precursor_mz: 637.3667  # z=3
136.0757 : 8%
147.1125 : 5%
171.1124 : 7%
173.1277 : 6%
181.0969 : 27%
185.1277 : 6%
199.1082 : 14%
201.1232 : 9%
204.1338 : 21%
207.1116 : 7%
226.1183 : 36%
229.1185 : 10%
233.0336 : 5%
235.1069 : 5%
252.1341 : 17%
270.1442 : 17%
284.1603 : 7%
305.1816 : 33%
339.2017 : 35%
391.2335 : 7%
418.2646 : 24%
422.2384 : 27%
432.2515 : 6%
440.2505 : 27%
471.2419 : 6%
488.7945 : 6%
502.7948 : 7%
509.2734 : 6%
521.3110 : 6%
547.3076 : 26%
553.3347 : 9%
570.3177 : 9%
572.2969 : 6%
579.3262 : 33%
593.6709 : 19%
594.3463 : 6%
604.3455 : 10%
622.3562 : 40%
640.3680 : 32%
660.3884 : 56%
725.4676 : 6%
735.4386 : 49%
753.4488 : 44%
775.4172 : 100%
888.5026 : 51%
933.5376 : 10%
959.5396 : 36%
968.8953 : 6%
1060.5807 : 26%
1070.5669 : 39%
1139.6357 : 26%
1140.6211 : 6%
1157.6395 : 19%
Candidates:
  LPQLTSIPTALDLELTGK 95%
Chemical formula: C86H148N20O28 | Calculated mass: 1909.0772 Da | Precursor mass error: +0.6 ppm | Protein: Trifunctional enzyme subunit alpha, mitochondrial (NEZAVI_LOCUS6048, A0A9P0H5L4) | Residues: 186-203 | Residues the ladder does not order: L1-Q3, L4-T5
What each peak is: y7 (775.42), y6 (660.39), y8 (888.50), b7-H2O (735.44), b7 (753.45), b6-H2O (622.36), y9 (959.54), internal-PQ (226.12), b3 (339.20), y11++ (579.33), y3 (305.18), b6 (640.37), internal-PT-H2O (181.10), internal-PQLT (440.25), y5 (547.31), y10 (1060.58), y11-H2O (1139.64), y4 (418.26), y2 (204.13), y11 (1157.64), internal-PTA-H2O (252.13), internal-PTA (270.14), internal-PT (199.11), internal-LD (229.12), b9-H2O (933.54), y4-NH3++ (201.12), y11-H2O++ (570.32), b5 (553.33), internal-PT-CO (171.11), y11-NH3 (1140.62), internal-LDLE (471.24), internal-AL (185.13), y1 (147.11)

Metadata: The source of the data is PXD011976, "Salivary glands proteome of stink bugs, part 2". The sample is from Nezara viridula. The peptides result from digestion with trypsin. Run on Q Exactive Plus.